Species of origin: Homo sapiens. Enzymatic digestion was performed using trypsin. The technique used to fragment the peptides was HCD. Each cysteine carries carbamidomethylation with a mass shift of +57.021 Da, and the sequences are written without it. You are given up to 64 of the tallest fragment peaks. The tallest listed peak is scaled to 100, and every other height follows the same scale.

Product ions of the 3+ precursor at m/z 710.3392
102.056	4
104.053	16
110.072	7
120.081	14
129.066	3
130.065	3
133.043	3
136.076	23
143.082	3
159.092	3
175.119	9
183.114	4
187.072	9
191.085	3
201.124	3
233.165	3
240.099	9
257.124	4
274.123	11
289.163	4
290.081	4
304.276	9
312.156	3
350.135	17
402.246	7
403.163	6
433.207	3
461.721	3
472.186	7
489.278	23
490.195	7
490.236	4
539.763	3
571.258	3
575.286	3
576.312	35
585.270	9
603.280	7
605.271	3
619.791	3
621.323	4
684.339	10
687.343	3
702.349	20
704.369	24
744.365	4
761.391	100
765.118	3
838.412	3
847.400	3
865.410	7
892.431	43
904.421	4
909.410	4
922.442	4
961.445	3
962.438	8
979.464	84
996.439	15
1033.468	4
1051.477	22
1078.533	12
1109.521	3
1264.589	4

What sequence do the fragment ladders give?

The precursor appears at m/z 710.3392 with charge 3+; its neutral mass is 2127.996 Da.

y series, read from the C-terminus, beginning at water plus a proton (19.018):
y1 175.119: +156.101 = R
y2 289.163: +114.044 = N
y3 402.246: +113.083 = L/I
y4 489.278: +87.032 = S
y5 576.312: +87.034 = S
y6 704.369: +128.057 = Q
y7 761.391: +57.022 = G
y8 892.431: +131.040 = M
y9 979.464: +87.033 = S
y10 1078.533: +99.069 = V
y12 1264.589: +186.056 = perhaps A + D, or E + G (order unknown)
Intact peptide (MH+) less the final y ion: 864.41 = an open gap

b ions, from the N-terminus, starting at a proton (1.007):
b2 274.123: +273.116 = perhaps C(+57.02) + L/I, or S + W (order unknown)
b3 403.163: +129.040 = E
b4 490.195: +87.032 = S
b5 603.280: +113.085 = L/I
b6 702.349: +99.069 = V
b7 865.410: +163.061 = Y
b8 922.442: +57.032 = G
b9 1051.477: +129.035 = E

Sequence with mass gaps: <gap 273.116>ESLVYGEVSMGQSSLNR. Read L as L or I.

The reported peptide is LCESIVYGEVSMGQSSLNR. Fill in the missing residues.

273.116 = LC(+57.02) (calculated 273.115)
Its calculated mass is 2127.993 Da, and the precursor gives 2127.996.

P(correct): 99%
Fragment assignments: {"761.391": "y7", "979.464": "y9", "892.431": "y8", "576.312": "y5", "704.369": "y6", "136.076": "imm(Y)", "489.278": "y4", "1051.477": "b9", "702.349": "b6", "350.135": "int(YGE)", "104.053": "imm(M)", "1078.533": "y10", "274.123": "b2", "684.339": "b6-H2O", "187.072": "int(GE)", "585.270": "b5-H2O", "175.119": "y1", "962.438": "y9-NH3", "603.280": "b5", "402.246": "y3", "472.186": "b4-H2O", "865.410": "b7", "490.195": "b4", "403.163": "b3", "289.163": "y2", "102.056": "imm(E)", "744.365": "y7-NH3", "490.236": "y9++", "1264.589": "y12", "290.081": "int(CE)", "1033.468": "b9-H2O", "922.442": "b8", "183.114": "int(SI-H2O)", "904.421": "b8-H2O", "201.124": "int(SI)", "961.445": "y9-H2O", "847.400": "b7-H2O", "575.286": "a5", "687.343": "y6-NH3", "133.043": "imm(C(cam))"}